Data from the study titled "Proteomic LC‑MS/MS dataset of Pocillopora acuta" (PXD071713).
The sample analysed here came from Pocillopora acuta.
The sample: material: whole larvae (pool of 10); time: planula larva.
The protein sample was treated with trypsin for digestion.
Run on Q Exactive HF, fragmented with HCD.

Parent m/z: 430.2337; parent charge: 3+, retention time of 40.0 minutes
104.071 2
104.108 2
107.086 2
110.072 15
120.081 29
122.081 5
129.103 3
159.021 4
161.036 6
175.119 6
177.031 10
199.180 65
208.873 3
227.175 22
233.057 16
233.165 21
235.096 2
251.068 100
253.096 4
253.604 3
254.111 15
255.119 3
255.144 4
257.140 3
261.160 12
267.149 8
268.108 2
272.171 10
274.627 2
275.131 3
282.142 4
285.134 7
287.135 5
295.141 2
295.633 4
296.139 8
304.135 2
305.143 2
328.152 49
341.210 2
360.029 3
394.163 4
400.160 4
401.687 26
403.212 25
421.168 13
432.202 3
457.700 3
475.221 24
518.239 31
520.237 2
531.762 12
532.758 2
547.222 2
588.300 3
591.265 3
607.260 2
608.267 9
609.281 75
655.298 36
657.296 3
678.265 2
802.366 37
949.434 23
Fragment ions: 175.12 is y(1) +R, 272.17 is y(2) +P, 403.21 is y(3) +M, 518.24 is y(4) +D, 655.30 is y(5) +H, 328.15 is y(5)++, 802.37 is y(6) +F, 401.69 is y(6)++, 949.43 is y(7) +F, 475.22 is y(7)++, 531.76 is y(8)++ +I, 588.30 is y(9)++ +L, 227.18 is b(2) +LL, 255.14 is y(2)-NH3, 199.18 is a(2), 233.17 is int(IF-CO), 257.14 is int(FH-CO), 261.16 is int(IF), 285.13 is int(FH), 400.16 is int(FHD), 432.20 is int(FFH), 110.07 is imm(H), 120.08 is imm(F)
Leading candidate: LLIFFHDMPR
Assignment confidence: 99%
Theoretical neutral mass: 1287.6798 Da | Precursor error: -0.4 ppm | Protein match: L-dopachrome isomerase (pdam_00014195, A0A3M6V526) | Position in protein: 93-102 | Order not shown by the fragments: none